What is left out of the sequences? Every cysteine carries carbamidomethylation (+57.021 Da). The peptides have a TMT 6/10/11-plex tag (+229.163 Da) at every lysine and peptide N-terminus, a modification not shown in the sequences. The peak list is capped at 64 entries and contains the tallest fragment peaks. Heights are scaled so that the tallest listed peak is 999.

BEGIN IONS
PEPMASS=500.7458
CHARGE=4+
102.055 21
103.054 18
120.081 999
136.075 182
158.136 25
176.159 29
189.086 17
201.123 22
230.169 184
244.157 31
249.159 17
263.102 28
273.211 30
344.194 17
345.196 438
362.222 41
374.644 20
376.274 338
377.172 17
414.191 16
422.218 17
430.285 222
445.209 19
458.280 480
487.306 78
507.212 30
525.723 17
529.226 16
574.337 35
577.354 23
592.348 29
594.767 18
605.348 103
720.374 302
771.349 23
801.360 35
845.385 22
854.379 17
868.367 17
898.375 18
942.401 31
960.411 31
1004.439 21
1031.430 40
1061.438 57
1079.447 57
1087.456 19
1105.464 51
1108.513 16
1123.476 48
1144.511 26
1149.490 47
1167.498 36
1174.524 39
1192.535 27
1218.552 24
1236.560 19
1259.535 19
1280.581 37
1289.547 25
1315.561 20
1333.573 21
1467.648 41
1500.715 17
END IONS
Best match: DIFDLYDTTGSEK plus a calcium ion in place of two protons (+37.947 Da), site not determined [90%]
Organism: Nematostella vectensis | Neutral mass: 1998.954 Da
Peak annotations: y1 at 376.27; y3 at 592.35; y7 at 1004.44; y8 at 1167.50; y9 at 1280.58; b1 at 345.20; b2 at 458.28; b3 at 605.35; b4 at 720.37; b7 at 1149.49; y2-18 at 487.31; y2-18^2 at 244.16; y3-18 at 574.34; b9-18 at 1333.57; a2 at 430.29; a3 at 577.35; FD internal at 263.10; Imm-E at 102.06; Imm-F at 120.08; Imm-Y at 136.08; intact tag at 230.17

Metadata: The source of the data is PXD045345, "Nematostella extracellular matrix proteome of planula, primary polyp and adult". Sample source (organism): Nematostella vectensis. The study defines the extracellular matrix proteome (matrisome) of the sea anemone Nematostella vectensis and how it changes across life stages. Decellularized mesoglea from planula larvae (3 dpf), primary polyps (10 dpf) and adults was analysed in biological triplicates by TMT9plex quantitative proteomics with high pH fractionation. The sample: material: decellularized mesoglea (extracellular matrix). Cleaved with trypsin. The instrument was Q Exactive.